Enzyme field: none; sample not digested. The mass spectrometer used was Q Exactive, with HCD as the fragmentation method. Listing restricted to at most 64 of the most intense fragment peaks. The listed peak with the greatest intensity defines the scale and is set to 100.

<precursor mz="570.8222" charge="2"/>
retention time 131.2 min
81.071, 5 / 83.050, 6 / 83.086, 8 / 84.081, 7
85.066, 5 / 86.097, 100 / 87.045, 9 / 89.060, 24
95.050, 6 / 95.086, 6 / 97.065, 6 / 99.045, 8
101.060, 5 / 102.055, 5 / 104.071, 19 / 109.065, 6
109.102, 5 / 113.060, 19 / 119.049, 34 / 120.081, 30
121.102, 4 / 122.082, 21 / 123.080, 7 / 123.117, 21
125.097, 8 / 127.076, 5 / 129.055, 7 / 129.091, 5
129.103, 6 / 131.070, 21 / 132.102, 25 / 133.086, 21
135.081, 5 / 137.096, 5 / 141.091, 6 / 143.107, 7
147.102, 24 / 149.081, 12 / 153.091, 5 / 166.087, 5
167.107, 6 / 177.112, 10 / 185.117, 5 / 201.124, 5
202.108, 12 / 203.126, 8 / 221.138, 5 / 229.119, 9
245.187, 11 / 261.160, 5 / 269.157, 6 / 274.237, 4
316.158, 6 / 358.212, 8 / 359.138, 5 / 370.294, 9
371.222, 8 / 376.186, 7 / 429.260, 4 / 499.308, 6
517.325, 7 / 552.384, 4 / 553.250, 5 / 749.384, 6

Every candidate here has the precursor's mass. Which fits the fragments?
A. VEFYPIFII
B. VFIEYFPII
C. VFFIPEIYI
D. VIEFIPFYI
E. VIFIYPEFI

A

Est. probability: 99%
Assignments: 132.102 = y1, 245.187 = y2, 229.119 = b2, 376.186 = b3, 749.384 = b6, 201.124 = a2, 358.212 = internal PIF, 86.097 = imm L/I, 102.055 = imm E, 120.081 = imm F